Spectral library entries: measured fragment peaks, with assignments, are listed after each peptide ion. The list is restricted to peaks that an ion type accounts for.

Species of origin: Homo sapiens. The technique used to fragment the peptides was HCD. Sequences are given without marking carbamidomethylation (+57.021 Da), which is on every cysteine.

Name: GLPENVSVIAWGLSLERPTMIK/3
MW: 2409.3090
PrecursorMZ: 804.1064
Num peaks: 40
129.10 30 y1-H2O
130.09 23 y1-NH3
143.12 59 a2
147.11 32 y1
159.09 32 immonium W
171.11 18 b2
186.12 16 NV-CO internal
187.11 13 VS internal
199.11 64 PT internal
201.12 15 LS internal
214.12 18 NV internal
227.10 76 PE internal
260.20 14 y2
300.19 18 SVI internal
341.15 100 PEN internal
371.23 19 SVIA internal
440.21 52 PENV internal
589.34 17 y5
622.86 13 y11^2
626.31 13 PENVSV internal
715.89 27 y12^2
716.40 28 y12^2 13C
745.44 24 y6
747.41 39 y20^3
751.42 39 y13^2
807.95 52 y14^2
857.49 27 y15^2
874.48 19 y7
901.00 99 y16^2
950.54 27 y17^2
987.58 15 y8
1007.57 45 y18^2
1072.09 19 y19^2
1074.60 51 y9
1120.62 19 y20^2
1244.70 75 y11
1430.78 43 y12
1501.81 30 y13
1502.82 32 y13 13C
1614.90 17 y14
Match confidence: firm, 99%

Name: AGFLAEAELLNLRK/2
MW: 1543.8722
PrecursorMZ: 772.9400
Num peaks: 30
120.08 100 immonium F
129.10 16 y1-H2O
130.09 8 y1-NH3
147.11 14 y1
157.13 7 LA-CO internal
185.13 11 LA internal
201.09 9 AE internal
228.13 9 LN internal
233.16 11 FL-CO internal
261.16 10 FL internal
276.13 81 b3
303.21 9 y2
318.18 12 GFL internal
361.22 22 a4
389.22 22 b4
432.26 14 a5
460.26 13 b5
530.34 23 y4
578.84 9 y10^2
635.38 10 y11^2
635.88 10 y11^2 13C
643.42 25 y5
756.51 37 y6
885.55 45 y7
939.56 7 y8-NH3
956.59 70 y8
1085.63 78 y9
1139.64 8 y10-NH3
1156.67 94 y10
1269.76 13 y11
Match confidence: firm, 99%

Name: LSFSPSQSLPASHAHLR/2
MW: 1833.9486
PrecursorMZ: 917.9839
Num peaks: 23
101.07 8 immonium Q
110.07 7 immonium H
120.08 60 immonium F
157.10 6 SP-CO internal
173.13 12 a2
175.12 13 y1
185.09 13 SP internal
201.12 10 b2
207.11 11 SF-CO internal
216.10 5 SQ internal
235.11 13 SF internal
295.14 10 PSQ-H2O internal
313.15 11 PSQ internal
322.14 5 SFS internal
330.18 13 b3-H2O
400.18 8 SPSQ internal
496.30 7 y4
633.36 8 y5
720.39 8 y6
888.48 100 y8
1001.56 13 y9
1088.60 22 y10
1400.74 15 y13
Match confidence: firm, 99%

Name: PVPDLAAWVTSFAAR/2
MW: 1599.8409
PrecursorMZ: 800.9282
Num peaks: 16
120.08 23 immonium F
169.13 100 a2
175.12 21 y1
185.09 9 PD-CO internal
197.13 40 b2
213.09 90 PD internal
326.17 65 PDL internal
397.21 56 PDLA internal
468.24 16 PDLAA internal
652.34 58 y6
751.40 46 y7
937.49 90 y8
1008.52 78 y9
1079.56 58 y10
1192.64 21 y11
1404.72 85 y13
Match confidence: firm, 99%